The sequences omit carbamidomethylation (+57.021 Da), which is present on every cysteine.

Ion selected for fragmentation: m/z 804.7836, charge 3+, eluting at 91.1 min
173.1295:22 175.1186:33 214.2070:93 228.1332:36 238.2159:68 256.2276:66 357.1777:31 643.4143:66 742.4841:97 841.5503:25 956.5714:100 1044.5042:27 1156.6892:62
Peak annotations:
175.1186	y1
643.4143	y5
742.4841	y6
841.5503	y7
956.5714	y8
1156.6892	y10
228.1332	b2
357.1777	b3
1044.5042	b9
Best match: LNEIMEKGELVSLDVVLELIR
Confidence: 90%
Other possibilities: -
Modifications: none
Chemical formula: C107H186N26O34S
Theoretical neutral mass: 2411.3345 Da
Precursor error: -2.3 ppm
Intensity explained: 66%
From protein: adenylate kinase (DPMN_152544, A0A9D4FHM8)
Protein positions: 268-288
Measured neutral mass: 2411.329 Da

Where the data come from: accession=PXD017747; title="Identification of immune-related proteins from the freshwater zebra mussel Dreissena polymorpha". Sampled organism(s): Dreissena polymorpha. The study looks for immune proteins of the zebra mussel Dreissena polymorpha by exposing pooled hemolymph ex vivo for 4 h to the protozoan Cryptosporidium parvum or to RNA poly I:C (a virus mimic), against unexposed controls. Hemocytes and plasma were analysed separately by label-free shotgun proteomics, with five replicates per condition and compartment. Protease: trypsin. Instrument: Q Exactive HF.